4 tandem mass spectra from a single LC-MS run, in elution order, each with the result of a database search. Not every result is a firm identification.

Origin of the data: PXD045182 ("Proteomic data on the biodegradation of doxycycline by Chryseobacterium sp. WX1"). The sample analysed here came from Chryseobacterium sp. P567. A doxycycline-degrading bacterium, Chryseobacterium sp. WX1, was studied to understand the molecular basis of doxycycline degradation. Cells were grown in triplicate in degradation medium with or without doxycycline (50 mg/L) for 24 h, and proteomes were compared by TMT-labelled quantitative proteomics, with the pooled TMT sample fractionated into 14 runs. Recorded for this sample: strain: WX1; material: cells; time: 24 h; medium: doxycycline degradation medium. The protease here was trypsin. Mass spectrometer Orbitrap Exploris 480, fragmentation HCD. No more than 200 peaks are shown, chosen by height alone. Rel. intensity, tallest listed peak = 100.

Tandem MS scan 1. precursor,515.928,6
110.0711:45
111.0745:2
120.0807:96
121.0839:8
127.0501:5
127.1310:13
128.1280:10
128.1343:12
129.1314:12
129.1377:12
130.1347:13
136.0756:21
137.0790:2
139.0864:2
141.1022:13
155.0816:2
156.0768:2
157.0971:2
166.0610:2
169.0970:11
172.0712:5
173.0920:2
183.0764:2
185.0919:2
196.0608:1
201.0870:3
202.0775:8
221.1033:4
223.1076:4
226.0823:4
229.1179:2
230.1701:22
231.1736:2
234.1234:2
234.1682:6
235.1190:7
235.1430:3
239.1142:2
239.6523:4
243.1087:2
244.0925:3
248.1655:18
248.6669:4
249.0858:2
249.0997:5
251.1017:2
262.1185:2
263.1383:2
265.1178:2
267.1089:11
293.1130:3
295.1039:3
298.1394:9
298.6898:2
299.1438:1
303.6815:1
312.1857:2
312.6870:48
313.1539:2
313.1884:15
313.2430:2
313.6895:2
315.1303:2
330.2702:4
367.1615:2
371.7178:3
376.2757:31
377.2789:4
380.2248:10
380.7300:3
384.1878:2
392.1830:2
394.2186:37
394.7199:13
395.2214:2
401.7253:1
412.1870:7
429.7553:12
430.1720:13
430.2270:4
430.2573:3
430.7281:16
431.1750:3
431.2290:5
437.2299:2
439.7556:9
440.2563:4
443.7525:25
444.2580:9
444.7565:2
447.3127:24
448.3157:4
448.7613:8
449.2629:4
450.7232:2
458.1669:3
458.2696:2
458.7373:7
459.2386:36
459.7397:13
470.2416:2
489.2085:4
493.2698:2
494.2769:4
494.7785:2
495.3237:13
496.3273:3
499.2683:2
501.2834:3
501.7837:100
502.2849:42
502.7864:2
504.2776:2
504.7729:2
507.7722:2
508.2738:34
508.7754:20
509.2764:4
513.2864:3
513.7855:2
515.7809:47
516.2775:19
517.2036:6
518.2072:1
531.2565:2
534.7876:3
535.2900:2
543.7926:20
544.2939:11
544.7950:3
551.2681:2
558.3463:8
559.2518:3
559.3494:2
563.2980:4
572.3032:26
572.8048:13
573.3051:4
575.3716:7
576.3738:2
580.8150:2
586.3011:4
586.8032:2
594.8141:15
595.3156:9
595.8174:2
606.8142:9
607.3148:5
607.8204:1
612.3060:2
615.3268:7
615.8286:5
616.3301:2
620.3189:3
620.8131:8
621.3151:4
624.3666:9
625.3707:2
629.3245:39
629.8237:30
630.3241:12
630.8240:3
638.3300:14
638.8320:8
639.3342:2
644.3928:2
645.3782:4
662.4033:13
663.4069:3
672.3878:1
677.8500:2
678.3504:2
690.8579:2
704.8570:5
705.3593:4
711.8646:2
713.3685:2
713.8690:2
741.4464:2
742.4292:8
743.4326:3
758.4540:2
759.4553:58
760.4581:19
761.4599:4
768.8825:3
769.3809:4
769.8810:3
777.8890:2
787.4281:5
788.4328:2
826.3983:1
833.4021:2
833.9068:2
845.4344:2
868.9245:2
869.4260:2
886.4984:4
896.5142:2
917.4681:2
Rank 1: [TMT6plex]-KHEYVEAGNPAENFSYEHPSQAK[TMT6plex], 95%; else K[TMT6plex]HEYVEAGNPAENFSYEHPSQAK[TMT6plex], 5%
Intensity explained: 73% | Residues the ladder does not order: K1-H2
Annotated peaks for the leading candidate: Imm-F (120.0807); y5 (759.4553); b3 2+ (312.6870); Imm-H (110.0711); b9 2+ (629.3245); b4 2+ (394.2186); b6 2+ (508.2738); y1 (376.2757); b9 2+ 13C (629.8237); b8 2+ (572.3032); b5 2+ (443.7525); y2 (447.3127); whole tag (230.1701); Imm-Y (136.0756); b7 2+ (543.7926); b6 2+ 13C (508.7754); y5 13C (760.4581); b2 2+ (248.1655); y8 2+ (594.8141); b3 2+ 13C (313.1884); y9 2+ (638.3300); b8 2+ 13C (572.8048); b4 2+ 13C (394.7199); internal PA-CO (141.1022); y4 (662.4033); reporter (127.1310); internal HEY (430.1720); reporter (130.1347); b2 (495.3237); b9 2+ 13C2 (630.3241); reporter (128.1343); reporter (129.1377); reporter (129.1314); internal PA (169.0970); internal HE (267.1089); b7 2+ 13C (544.2939); reporter (128.1280); b5 2+ 13C (444.2580); internal PAE (298.1394); b3 (624.3666); y8 2+ 13C (595.3156); y6-H2O 2+ (439.7556); y5-NH3 (742.4292); y3-NH3 (558.3463); y6 2+ (448.7613); y9 2+ 13C (638.8320); b9-NH3 2+ (620.8131); Imm-F 13C (121.0839); y3 (575.3716); internal HP (235.1190); internal SYEH (517.2036); internal HE-H2O (249.0997); b11-NH3 2+ (704.8570); internal GN (172.0712); b4 (787.4281); b12-NH3 2+ (769.3809); b9-NH3 2+ 13C (621.3151); a1 (330.2702); internal EN-H2O (226.0823); y1 13C (377.2789); internal SY-CO (223.1076); y2 13C (448.3157); b8-H2O 2+ (563.2980); b2-NH3 2+ (239.6523); y6 2+ 13C (449.2629); b8 2+ 13C2 (573.3051); b5 (886.4984); y4-NH3 (645.3782); b11-NH3 2+ 13C (705.3593); b6 2+ 13C2 (509.2764); y5 13C2 (761.4599); y6-H2O 2+ 13C (440.2563); b2 2+ 13C (248.6669); y8-NH3 2+ (586.3011); y4 13C (663.4069); y5-NH3 2+ (371.7178); internal YV-CO (235.1430); internal EN (244.0925); b7 2+ 13C2 (544.7950); internal EA (201.0870); internal EY (293.1130); b9-H2O 2+ (620.3189); y7 2+ (513.2864); b9 2+ 13C3 (630.8240); b12-NH3 2+ 13C (769.8810); internal PAENF (559.2518); b7-H2O 2+ (534.7876); y11 2+ (768.8825); b2 13C (496.3273); y5-NH3 13C (743.4326); b11 2+ (713.3685); y5-H2O (741.4464); y7-H2O 2+ (504.2776); b4 2+ 13C2 (395.2214); y4-H2O (644.3928); b3 13C (625.3707); y10 2+ (711.8646); internal PS (185.0919); y12 2+ (833.4021); internal EY-CO (265.1178); b5 2+ 13C2 (444.7565); b4 13C (788.4328); y6 (896.5142); b7-H2O 2+ 13C (535.2900); Imm-H 13C (111.0745); internal VE (229.1179); y13 2+ 13C (869.4260); y13 2+ (868.9245); internal YV (263.1383); internal NF-CO (234.1234); internal AEN (315.1303); y9 2+ 13C2 (639.3342); y12 2+ 13C (833.9068); internal AGN (243.1087); y7-NH3 2+ (504.7729); y8 2+ 13C2 (595.8174); b3 2+ 13C2 (313.6895); internal EA-CO (173.0920); Imm-Y 13C (137.0790); y3-NH3 13C (559.3494); whole tag 13C (231.1736); internal EYV (392.1830); internal HE-CO (239.1142); internal SY (251.1017); y3 13C (576.3738); b10 2+ (677.8500); b6-H2O 2+ (499.2683); internal PS-CO (157.0971); y8-NH3 2+ 13C (586.8032); b10 2+ 13C (678.3504); y7 2+ 13C (513.7855); internal NF (262.1185); internal PSQA (384.1878); internal EA-H2O (183.0764); b11 2+ 13C (713.8690); b12 2+ (777.8890); internal PAE 13C (299.1438); b3-H2O 2+ (303.6815); internal SYEH 13C (518.2072); b13-NH3 2+ (826.3983)

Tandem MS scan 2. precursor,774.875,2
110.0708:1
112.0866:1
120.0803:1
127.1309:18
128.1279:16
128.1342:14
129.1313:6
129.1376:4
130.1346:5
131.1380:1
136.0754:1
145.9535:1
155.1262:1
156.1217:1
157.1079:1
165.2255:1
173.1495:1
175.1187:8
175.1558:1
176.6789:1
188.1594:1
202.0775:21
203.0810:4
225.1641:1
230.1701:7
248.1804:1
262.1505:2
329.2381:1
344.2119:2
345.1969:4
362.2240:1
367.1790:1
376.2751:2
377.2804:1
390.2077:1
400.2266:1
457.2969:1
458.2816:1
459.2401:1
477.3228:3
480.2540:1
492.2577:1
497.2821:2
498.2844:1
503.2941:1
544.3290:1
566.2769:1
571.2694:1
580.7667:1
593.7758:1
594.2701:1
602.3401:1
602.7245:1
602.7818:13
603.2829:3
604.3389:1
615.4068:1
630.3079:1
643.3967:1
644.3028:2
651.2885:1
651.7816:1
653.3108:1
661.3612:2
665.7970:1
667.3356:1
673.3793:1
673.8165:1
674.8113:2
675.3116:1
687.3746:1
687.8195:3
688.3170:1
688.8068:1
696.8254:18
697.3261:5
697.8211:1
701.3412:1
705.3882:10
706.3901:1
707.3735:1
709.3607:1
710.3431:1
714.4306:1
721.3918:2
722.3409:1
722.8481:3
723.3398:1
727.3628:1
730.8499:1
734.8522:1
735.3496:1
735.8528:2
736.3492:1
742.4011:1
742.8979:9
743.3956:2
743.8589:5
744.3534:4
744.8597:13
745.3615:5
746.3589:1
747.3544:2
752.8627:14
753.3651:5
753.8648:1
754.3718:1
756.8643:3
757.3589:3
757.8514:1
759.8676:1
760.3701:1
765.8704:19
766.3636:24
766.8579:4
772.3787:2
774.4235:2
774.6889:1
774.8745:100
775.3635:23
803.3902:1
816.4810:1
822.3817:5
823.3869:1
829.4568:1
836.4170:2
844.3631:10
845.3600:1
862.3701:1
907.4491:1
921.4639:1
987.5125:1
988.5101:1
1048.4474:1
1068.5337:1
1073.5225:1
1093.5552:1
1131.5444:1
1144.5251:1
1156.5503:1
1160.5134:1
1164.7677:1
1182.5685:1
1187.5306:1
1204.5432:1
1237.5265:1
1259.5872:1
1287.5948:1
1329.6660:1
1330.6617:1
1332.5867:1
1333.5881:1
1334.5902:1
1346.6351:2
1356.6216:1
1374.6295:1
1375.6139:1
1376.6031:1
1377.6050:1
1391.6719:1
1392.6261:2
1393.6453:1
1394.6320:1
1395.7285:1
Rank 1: no peptide assigned

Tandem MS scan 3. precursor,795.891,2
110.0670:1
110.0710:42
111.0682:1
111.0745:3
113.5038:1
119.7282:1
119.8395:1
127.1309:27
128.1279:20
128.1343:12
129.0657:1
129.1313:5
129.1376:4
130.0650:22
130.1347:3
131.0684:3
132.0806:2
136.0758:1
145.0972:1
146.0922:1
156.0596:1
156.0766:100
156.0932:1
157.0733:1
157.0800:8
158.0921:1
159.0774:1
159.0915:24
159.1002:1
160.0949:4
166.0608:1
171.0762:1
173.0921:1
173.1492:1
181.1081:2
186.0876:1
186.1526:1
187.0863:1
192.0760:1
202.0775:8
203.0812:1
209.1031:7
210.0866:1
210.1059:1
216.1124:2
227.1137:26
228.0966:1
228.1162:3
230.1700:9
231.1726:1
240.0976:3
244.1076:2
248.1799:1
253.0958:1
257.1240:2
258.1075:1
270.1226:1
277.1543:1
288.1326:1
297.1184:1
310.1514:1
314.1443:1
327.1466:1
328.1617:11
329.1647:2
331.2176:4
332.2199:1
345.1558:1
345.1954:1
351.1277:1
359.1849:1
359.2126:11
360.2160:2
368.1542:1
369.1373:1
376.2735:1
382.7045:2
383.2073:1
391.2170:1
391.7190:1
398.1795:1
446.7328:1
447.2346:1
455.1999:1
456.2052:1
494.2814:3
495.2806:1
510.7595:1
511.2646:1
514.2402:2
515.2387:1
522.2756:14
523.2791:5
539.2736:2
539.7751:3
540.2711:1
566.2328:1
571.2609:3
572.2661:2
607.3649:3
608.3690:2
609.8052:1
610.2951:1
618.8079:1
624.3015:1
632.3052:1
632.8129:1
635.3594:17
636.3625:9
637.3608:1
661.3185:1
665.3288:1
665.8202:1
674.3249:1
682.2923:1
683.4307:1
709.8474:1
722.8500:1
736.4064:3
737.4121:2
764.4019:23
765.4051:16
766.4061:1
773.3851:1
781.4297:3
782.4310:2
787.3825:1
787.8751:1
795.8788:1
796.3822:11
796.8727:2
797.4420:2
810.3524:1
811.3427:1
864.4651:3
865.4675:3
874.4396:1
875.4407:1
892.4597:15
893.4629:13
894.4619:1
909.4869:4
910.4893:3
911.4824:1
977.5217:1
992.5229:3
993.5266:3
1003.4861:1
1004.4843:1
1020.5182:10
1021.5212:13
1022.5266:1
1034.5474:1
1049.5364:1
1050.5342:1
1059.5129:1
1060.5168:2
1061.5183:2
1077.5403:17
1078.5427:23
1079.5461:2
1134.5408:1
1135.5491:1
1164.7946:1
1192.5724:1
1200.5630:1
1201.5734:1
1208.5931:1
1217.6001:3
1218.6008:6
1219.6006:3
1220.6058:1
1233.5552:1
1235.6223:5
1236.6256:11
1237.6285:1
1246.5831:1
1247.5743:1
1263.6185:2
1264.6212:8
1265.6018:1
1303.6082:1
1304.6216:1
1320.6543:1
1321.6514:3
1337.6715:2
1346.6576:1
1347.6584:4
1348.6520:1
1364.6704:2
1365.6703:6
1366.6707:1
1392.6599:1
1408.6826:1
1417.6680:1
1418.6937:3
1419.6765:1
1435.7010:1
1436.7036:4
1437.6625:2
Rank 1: [TMT6plex]-EYLEQQGWTAH, 99%
Intensity explained: 70% | Residues the ladder does not order: none
Annotated peaks: y1 (156.0766); Imm-H (110.0710); reporter (127.1309); y2 (227.1137); Imm-W (159.0915); b4 (764.4019); reporter (128.1279); b3 (635.3594); b7 (1077.5403); b4 13C (765.4051); b5 (892.4597); b2 (522.2756); b5 13C (893.4629); reporter (128.1343); b1 (359.2126); y3 (328.1617); b6 (1020.5182); b3 13C (636.3625); whole tag (230.1700); y1 13C (157.0800); y2-H2O (209.1031); b2 13C (523.2791); a8 (1235.6223); reporter (129.1313); a1 (331.2176); Imm-W 13C (160.0949); reporter (129.1376); a5 (864.4651); internal EQ-H2O (240.0976); a5 13C (865.4675); Imm-H 13C (111.0745); y2 13C (228.1162); a6 13C (993.5266); a4 (736.4064); reporter (130.1347); a3 (607.3649); y5 (571.2609); a2 (494.2814); a6 (992.5229); b8 (1263.6185); y3 13C (329.1647); internal GW (244.1076); b7-NH3 13C (1061.5183); a4 13C (737.4121); b1 13C (360.2160); b7-NH3 (1060.5168); b9 (1364.6704); y4 (514.2402); y5 13C (572.2661); internal GW-CO (216.1124); a3 13C (608.3690); internal QQ (257.1240); prec-NH3 2+ (787.3825); internal QG (186.0876); internal EQ (258.1075); y3-H2O (310.1514); b10 (1435.7010); internal GWT-H2O (327.1466); b4 13C2 (766.4061); internal GWT (345.1558); y6-NH3 (682.2923); b9-H2O (1346.6576); b5 13C2 (894.4619); y4 13C (515.2387); a2 13C (495.2806); whole tag 13C (231.1726); b6-NH3 (1003.4861); internal QQG (314.1443); y2-H2O 13C (210.1059); internal WT-H2O (270.1226); internal WT (288.1326); internal YL (277.1543); b6-NH3 13C (1004.4843); b8-NH3 (1246.5831); Imm-Y (136.0758); y7-NH3 (810.3524); b3 13C2 (637.3608); internal TA (173.0921); internal TA-CO (145.0972); internal QG-CO (158.0921); a1 13C (332.2199)

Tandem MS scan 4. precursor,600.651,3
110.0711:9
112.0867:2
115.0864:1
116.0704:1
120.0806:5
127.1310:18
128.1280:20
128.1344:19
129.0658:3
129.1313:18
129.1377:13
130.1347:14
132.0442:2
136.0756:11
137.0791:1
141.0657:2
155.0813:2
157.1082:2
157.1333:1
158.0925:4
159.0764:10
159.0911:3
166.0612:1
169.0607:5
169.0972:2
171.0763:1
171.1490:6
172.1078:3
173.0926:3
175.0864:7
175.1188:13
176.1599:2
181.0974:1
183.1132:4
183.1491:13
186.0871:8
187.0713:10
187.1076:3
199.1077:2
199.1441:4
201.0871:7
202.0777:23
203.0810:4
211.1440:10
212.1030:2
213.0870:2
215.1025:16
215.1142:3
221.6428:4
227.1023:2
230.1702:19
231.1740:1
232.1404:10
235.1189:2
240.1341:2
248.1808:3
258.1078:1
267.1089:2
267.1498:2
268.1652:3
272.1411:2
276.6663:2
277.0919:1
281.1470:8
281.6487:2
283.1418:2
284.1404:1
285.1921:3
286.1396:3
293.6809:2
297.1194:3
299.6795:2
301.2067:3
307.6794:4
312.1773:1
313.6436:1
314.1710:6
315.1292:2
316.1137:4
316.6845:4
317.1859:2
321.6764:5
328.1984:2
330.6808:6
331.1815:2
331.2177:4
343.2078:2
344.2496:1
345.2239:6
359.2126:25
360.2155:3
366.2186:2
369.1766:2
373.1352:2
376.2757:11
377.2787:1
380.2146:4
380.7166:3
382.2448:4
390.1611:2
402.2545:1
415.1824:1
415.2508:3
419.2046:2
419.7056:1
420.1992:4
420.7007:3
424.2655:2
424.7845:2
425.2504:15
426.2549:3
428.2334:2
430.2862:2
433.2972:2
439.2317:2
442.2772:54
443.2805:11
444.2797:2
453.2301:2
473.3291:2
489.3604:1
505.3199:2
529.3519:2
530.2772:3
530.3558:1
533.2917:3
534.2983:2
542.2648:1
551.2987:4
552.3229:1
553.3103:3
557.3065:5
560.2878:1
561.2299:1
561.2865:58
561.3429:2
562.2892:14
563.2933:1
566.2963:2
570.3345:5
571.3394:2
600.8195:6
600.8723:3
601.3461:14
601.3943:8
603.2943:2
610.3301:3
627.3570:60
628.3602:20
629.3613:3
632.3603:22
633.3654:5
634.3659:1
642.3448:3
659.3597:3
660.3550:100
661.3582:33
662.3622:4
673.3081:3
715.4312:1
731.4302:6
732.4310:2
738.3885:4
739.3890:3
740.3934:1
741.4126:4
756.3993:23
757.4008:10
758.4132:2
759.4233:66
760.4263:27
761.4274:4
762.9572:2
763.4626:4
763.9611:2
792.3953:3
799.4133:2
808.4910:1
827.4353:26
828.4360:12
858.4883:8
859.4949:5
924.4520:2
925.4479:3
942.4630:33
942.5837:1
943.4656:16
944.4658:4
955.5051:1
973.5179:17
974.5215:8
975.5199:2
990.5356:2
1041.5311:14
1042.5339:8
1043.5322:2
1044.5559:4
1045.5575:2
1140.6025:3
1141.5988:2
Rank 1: [TMT6plex]-EW[Oxidation]VVVDAEGQPLGR, 90%
Intensity explained: 78% | Residues the ladder does not order: none
Annotated peaks: b3 (660.3550); b4 (759.4233); y6 (627.3570); b2 (561.2865); y4 (442.2772); b3 13C (661.3582); y9 (942.4630); b4 13C (760.4263); y8 (827.4353); b1 (359.2126); y7 (756.3993); a3 (632.3603); reporter (128.1280); y6 13C (628.3602); reporter (128.1344); whole tag (230.1702); reporter (129.1313); reporter (127.1310); b6 (973.5179); internal VD (215.1025); y9 13C (943.4656); y4-NH3 (425.2504); reporter (130.1347); y10 (1041.5311); b2 13C (562.2892); reporter (129.1377); y1 (175.1188); internal PL-CO (183.1491); y8 13C (828.4360); y4 13C (443.2805); y2 (232.1404); internal DA-CO (159.0764); y7 13C (757.4008); internal PL (211.1440); internal DA (187.0713); y10 13C (1042.5339); b5 (858.4883); internal GQ (186.0871); b6 13C (974.5215); internal AE (201.0871); y3 (345.2239); internal VV-CO (171.1490); a4 (731.4302); internal VVD (314.1710); y5 (570.3345); a3 13C (633.3654); b5 13C (859.4949); a1 (331.2177); b4-H2O (741.4126); y9 13C2 (944.4658); y1-NH3 (158.0925); y7-H2O (738.3885); internal VV (199.1441); y4 2+ (221.6428); b4 13C2 (761.4274); b3 13C2 (662.3622); b7 (1044.5559); internal DAE (316.1137); y4-NH3 13C (426.2549); Imm-W (159.0911); internal AE-CO (173.0926); y6-NH3 (610.3301); internal EGQ-H2O (297.1194); b1 13C (360.2155); internal VD-CO (187.1076); y7-H2O 13C (739.3890); y5-NH3 (553.3103); internal VDA (286.1396); b3-H2O (642.3448); a2 (533.2917); internal PLG (268.1652); y2-NH3 (215.1142); y6 13C2 (629.3613); y11 (1140.6025); b7 13C (1045.5575); y3-NH3 (328.1984); y11 13C (1141.5988); internal DAEG (373.1352); internal GQP (283.1418); a4 13C (732.4310); y10 13C2 (1043.5322); y9-H2O (924.4520); y4-H2O (424.2655); y4 13C2 (444.2797); b6 13C2 (975.5199); y1-H2O (157.1082); Imm-R-NH3 (112.0867); y5 13C (571.3394); internal EGQ (315.1292); a2 13C (534.2983); b6-H2O (955.5051); a3 13C2 (634.3659); b2 13C2 (563.2933); y7-H2O 13C2 (740.3934); internal VDAE (415.1824); whole tag 13C (231.1740); internal AEG (258.1078)